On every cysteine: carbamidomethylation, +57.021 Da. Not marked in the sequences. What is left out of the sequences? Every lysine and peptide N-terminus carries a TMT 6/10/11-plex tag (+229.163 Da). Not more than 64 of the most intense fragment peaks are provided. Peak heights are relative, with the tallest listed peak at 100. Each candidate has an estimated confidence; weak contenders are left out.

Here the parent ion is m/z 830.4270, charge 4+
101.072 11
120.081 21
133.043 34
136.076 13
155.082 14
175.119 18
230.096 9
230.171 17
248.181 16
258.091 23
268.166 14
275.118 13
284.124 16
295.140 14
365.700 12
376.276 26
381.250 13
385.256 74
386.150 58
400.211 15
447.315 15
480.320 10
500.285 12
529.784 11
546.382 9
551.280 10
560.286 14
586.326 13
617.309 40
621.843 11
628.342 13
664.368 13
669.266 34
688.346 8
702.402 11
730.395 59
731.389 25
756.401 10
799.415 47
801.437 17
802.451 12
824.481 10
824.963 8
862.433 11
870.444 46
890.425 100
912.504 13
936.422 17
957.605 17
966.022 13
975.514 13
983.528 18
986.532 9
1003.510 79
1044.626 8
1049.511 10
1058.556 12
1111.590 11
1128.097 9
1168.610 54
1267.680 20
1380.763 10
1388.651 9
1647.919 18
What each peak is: y1 +R = 175.119, y3 +PL = 385.256, y4 +D = 500.285, y5 +Q = 628.342, y6 +Q = 756.401, y7 +N = 870.444, y8 +I = 983.528, y9 +Q = 1111.590, y10 +G = 1168.610, y11 +V = 1267.680, y12 +L = 1380.763, y15 +PGL = 1647.919, y18 2+ +PGE = 966.022, b3 +DSQ = 560.286, b4 +G = 617.309, b5 +L = 730.395, b6 +C = 890.425, b7 +I = 1003.510, b10 +PCQ = 1388.651, a5 = 702.402, a6 = 862.433, a7 = 975.514, int(PG) = 155.082, int(PC-CO) = 230.096, int(PC) = 258.091, int(PGL) = 268.166, int(PGE) = 284.124, int(PGLL) = 381.250, int(PCQ) = 386.150, int(PGLLV) = 480.320, int(PGEPGL) = 551.280, int(PCQPGE) = 669.266, immonium Q = 101.072, immonium C(cam) = 133.043, cleaved tag = 230.171
Putative IDs:
1. DSQGLCIPCQPGEPGLLVGQINQQDPLR: 99%
Formula: C138[13C]4H233N40[15N]O46S2
Matched intensity: 68%
Cleavages seen: 18 of 27
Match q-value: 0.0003
From protein: Long-chain fatty acid transport protein 1 (Slc27a1, P97849)
Observed mass: 3317.679 Da
Order not fixed by the main ion series: D1-Q3, P8-Q10, P11-E13, P14-L16, P26-L27

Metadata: Derived from Rattus norvegicus. enzyme=trypsin. Instrument and fragmentation method: Q Exactive HF, HCD.